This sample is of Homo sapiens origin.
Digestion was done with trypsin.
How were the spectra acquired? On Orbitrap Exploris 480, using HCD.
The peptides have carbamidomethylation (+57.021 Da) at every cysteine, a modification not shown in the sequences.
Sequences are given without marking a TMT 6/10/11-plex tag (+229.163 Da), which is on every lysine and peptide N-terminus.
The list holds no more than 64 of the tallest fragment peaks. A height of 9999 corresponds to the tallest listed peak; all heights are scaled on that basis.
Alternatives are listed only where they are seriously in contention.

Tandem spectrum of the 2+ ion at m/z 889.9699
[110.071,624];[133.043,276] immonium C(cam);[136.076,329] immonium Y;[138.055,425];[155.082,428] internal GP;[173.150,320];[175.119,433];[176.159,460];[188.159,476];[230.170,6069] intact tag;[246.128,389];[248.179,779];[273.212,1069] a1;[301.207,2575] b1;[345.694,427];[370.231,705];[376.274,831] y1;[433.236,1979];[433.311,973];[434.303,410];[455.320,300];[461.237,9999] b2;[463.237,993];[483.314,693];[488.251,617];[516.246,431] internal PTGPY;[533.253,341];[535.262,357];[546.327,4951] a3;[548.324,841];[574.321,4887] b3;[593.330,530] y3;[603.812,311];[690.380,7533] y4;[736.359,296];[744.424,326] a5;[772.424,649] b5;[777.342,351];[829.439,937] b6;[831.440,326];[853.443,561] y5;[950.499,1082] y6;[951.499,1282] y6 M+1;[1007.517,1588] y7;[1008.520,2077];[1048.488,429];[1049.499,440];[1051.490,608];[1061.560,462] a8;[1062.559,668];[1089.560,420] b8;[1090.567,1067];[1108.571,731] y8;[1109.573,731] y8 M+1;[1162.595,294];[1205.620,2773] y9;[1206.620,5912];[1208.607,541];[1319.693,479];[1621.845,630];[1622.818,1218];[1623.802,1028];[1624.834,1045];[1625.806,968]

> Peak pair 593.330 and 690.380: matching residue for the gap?
It works out to 97.050, which fits proline (P) (residue mass 97.053).

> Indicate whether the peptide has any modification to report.
None.

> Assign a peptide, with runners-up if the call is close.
{"ACIPTGPYPCGK": "99%"}